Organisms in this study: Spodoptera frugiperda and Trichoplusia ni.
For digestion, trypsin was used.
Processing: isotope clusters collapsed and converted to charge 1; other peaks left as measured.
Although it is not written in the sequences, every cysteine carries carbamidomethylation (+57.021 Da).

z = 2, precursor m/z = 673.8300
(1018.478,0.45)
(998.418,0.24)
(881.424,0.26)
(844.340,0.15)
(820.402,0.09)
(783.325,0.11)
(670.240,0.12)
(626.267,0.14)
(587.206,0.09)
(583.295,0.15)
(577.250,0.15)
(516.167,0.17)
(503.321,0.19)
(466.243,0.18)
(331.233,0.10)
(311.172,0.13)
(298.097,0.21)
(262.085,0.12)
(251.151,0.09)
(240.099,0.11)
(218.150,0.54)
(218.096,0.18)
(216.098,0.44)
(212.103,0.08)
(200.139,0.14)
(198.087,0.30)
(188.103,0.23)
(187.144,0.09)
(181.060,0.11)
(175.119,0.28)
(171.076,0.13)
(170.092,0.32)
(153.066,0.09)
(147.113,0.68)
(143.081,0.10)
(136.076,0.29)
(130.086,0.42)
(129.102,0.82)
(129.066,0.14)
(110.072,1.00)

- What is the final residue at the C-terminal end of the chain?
  Residue: lysine (K).

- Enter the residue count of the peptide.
  Residues: 11.

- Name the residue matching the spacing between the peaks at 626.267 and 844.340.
  Gap 218.073: tryptophan (W) with dioxidation, residue mass 218.069.

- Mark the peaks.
  - 110.072: immonium H
- 129.102: y1-H2O
- 130.086: y1-NH3
- 147.113: y1
- 188.103: a2
- 198.087: b2-H2O
- 200.139: y2-H2O
- 216.098: b2
- 218.150: y2
- 251.151: IH internal
- 298.097: HC internal
- 311.172: b3-H2O
- 331.233: y3
- 466.243: b4
- 503.321: y5
- 516.167: HCW[Dioxidation] internal
- 587.206: HCW[Dioxidation]A internal
- 626.267: b5
- 844.340: b6
- 881.424: y7
- 998.418: b8-H2O
- 1018.478: y8

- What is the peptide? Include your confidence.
  1. NTIHCW[Dioxidation]ATIAK | 0.90

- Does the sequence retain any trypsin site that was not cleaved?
  No, none.